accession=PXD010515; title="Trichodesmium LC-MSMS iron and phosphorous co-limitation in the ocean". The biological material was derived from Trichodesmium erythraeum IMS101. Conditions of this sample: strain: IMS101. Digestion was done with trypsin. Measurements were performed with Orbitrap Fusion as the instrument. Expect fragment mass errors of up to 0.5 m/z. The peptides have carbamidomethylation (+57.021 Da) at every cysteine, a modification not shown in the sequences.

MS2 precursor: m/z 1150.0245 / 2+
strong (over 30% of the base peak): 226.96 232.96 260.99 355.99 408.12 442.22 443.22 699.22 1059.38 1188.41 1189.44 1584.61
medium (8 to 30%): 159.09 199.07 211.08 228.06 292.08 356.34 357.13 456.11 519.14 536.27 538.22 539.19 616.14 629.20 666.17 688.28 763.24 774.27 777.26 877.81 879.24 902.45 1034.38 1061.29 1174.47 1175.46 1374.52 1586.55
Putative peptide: MEVPEEPIWEGTAMYQNFK
Chance of being right: 90%
Mass error: +0.3 ppm | Explained intensity: 35% | From protein: Glycogen synthase (glgA, Q113E3) | Protein positions: 51-69 | Order taken from the database: M1-E2, V3-E6, P7-I8, G11-M14, N17-K19
Annotation: {"408.12": "y3", "536.27": "y4", "699.22": "y5", "1059.38": "y9", "1188.41": "y10", "1374.52": "y11", "688.28": "y11(2+)", "1584.61": "y13", "260.99": "b2", "519.14": "y4-NH3", "232.96": "a2", "159.09": "W immonium", "1189.44": "y10 13C"}